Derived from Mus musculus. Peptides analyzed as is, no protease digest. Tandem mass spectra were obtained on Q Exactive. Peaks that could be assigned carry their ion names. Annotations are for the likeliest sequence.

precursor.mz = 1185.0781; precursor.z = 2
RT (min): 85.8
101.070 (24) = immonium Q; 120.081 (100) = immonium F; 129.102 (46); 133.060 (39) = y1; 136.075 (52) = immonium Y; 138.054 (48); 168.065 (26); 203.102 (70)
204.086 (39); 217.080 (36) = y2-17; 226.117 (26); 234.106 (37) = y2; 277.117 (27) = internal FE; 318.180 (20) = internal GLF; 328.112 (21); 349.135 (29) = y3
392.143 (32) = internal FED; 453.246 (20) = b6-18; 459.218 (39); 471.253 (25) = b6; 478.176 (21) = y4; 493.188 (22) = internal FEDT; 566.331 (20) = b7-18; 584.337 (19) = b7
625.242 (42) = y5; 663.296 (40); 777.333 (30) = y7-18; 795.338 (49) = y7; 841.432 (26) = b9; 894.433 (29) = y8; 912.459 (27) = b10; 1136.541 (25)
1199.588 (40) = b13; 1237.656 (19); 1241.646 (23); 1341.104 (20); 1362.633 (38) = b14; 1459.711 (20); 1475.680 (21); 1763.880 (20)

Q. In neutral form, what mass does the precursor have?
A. The neutral mass is 2368.142 Da, from (m/z − 1.00728) × 2.

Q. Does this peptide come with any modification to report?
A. Modifications to report: none.

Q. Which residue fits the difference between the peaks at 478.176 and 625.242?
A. The spacing of 147.066 matches phenylalanine (F), whose residue mass is 147.068.

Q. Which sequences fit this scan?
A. SAAIGALQEASEAYLVGLFEDTN
Confidence in the match: high, 99%
Other possibilities: none in contention

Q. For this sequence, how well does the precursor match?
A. theoretical_mz=1185.0790; error=-0.8 ppm.

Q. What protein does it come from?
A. Histone H3.3 (H3-3a, P84244), residues 87 to 109 (shared; other genes: 2).

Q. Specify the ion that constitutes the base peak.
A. m/z 120.081 is immonium F: the immonium ion of phenylalanine.